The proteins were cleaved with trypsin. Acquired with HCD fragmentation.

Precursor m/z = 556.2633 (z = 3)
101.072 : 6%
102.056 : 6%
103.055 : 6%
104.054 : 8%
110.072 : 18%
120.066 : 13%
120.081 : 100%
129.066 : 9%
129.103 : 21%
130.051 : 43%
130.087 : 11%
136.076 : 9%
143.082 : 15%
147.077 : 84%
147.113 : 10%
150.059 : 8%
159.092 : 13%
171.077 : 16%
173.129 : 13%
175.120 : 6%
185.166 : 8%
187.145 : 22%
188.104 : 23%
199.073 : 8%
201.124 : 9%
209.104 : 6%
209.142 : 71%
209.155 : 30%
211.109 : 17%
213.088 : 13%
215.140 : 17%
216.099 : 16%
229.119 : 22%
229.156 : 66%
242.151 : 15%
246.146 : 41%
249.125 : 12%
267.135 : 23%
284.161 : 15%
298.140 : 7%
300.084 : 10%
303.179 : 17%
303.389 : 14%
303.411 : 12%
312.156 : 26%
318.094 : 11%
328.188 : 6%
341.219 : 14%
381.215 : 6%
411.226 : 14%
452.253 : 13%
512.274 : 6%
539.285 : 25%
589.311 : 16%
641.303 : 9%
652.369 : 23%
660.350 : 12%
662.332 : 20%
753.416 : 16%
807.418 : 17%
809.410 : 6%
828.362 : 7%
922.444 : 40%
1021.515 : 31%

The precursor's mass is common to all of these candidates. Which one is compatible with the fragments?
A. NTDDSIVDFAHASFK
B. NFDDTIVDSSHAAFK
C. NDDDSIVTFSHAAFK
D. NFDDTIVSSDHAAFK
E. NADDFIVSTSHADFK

Choice A, NTDDSIVDFAHASFK.

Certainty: 99%
Identified fragments: 110.072 [Imm-H]; 120.081 [Imm-F]; 129.103 [y1-H2O]; 130.087 [y1-NH3]; 147.113 [y1]; 188.104 [a2]; 199.073 [b2-NH3]; 216.099 [b2]; 300.084 [internal DDS-H2O]; 318.094 [internal DDS]; 328.188 [internal IVD]; 381.215 [y3]; 452.253 [y4]; 589.311 [y5]; 660.350 [y6]; 807.418 [y7]; 922.444 [y8]; 1021.515 [y9]